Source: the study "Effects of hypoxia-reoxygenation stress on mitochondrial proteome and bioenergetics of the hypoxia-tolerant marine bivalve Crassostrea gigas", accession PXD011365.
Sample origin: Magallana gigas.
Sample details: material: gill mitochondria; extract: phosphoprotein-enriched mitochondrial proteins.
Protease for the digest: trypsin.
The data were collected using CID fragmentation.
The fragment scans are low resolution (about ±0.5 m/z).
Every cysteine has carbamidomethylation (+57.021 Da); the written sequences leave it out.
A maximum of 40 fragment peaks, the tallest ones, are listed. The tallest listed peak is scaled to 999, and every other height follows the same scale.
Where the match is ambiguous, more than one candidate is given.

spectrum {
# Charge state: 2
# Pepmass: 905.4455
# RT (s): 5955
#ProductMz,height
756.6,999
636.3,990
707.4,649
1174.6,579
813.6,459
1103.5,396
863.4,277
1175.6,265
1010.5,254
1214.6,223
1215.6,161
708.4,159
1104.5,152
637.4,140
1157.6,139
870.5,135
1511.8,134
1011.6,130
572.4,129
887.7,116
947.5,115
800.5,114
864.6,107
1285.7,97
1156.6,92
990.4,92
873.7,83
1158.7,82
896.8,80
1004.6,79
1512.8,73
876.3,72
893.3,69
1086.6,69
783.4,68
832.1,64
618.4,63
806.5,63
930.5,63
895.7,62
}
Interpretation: AINPEAGFFGVAPGTSM[+15.9949]K
Confidence: high, 98%
Other contenders: none
Chemical formula: C81H124N20O25S
Precursor error: -0.2 ppm
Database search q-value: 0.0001
Precursor neutral mass: 1808.876 Da
Residues whose order the peaks leave open: A1-I2, P4-E5, P13-K18
Fragment matches:
| m/z | ion |
|---|---|
| 756.6 | y15^2 |
| 636.3 | y6 |
| 707.4 | y7 |
| 1174.6 | b12 |
| 813.6 | y16^2 |
| 1103.5 | b11 |
| 863.4 | y9 |
| 1175.6 | b12 13C |
| 1010.5 | y10 |
| 1214.6 | y12 |
| 1215.6 | y12 13C |
| 708.4 | y7 13C |
| 1104.5 | b11 13C |
| 637.4 | y6 13C |
| 1157.6 | y11 |
| 1511.8 | y15 |
| 1011.6 | y10 13C |
| 947.5 | b9 |
| 800.5 | b8 |
| 864.6 | y9 13C |
| 1285.7 | y13 |
| 1156.6 | b12-H2O |
| 1158.7 | y11 13C |
| 1004.6 | b10 |
| 1512.8 | y15 13C |
| 1086.6 | b11-NH3 |
| 783.4 | b8-NH3 |
| 618.4 | y6-H2O |
| 806.5 | y8 |
| 930.5 | b9-NH3 |